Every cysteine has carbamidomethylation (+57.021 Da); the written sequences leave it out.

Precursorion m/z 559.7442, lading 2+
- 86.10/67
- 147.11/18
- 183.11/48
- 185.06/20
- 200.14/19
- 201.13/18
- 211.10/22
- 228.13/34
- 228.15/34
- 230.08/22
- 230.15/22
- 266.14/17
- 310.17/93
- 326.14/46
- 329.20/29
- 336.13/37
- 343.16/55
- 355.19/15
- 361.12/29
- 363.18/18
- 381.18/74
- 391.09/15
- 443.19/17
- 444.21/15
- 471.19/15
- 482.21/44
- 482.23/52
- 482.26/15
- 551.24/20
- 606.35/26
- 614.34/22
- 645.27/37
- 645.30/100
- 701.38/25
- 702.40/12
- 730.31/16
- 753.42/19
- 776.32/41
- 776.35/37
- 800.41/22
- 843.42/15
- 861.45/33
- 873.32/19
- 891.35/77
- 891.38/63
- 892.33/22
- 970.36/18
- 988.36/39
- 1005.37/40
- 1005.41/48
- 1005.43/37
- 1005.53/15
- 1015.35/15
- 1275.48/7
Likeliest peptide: LNDMYGDYK, probability 99%
Formula: C49H71N11O17S; Calculated monoisotopic mass: 1117.4750 Da; Precursor mass error: -1.0 ppm; Cleavages seen: 7 of 8; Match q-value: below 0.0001; Organism: Homo sapiens; Precursor neutral mass: 1117.474 Da; Order taken from the database: G6-D7
Explained peaks:
- 86.10/67 L/I immonium
- 147.11/18 y1
- 183.11/48 n/a
- 185.06/20 n/a
- 200.14/19 a2
- 201.13/18 n/a
- 211.10/22 n/a
- 228.13/34 b2
- 228.15/34 n/a
- 230.08/22 n/a
- 230.15/22 n/a
- 266.14/17 n/a
- 310.17/93 y2
- 326.14/46 b3-NH3
- 329.20/29 n/a
- 336.13/37 n/a
- 343.16/55 b3
- 355.19/15 n/a
- 361.12/29 int. NDM
- 363.18/18 n/a
- 381.18/74 n/a
- 391.09/15 n/a
- 443.19/17 n/a
- 444.21/15 n/a
- 471.19/15 n/a
- 482.21/44 n/a
- 482.23/52 y4
- 482.26/15 n/a
- 551.24/20 prec-NH3++
- 606.35/26 n/a
- 614.34/22 n/a
- 645.27/37 n/a
- 645.30/100 y5
- 701.38/25 n/a
- 702.40/12 n/a
- 730.31/16 n/a
- 753.42/19 n/a
- 776.32/41 y6
- 776.35/37 n/a
- 800.41/22 n/a
- 843.42/15 n/a
- 861.45/33 n/a
- 873.32/19 n/a
- 891.35/77 y7
- 891.38/63 n/a
- 892.33/22 n/a
- 970.36/18 n/a
- 988.36/39 y8-NH3
- 1005.37/40 n/a
- 1005.41/48 y8
- 1005.43/37 n/a
- 1005.53/15 n/a
- 1015.35/15 n/a
- 1275.48/7 n/a

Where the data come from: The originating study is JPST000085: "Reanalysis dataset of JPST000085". The sample derives from Homo sapiens. Deep single-shot proteome profiling of a human induced pluripotent stem cell line using a two-meter monolithic silica C18 capillary column without prefractionation. There are no experimental groups; runs appear to be repeated analyses of three samples. Conditions of this sample: strain: 585A1 induced pluripotent stem cell line; material: cells. Proteolysis: trypsin. MS instrument: TripleTOF 5600.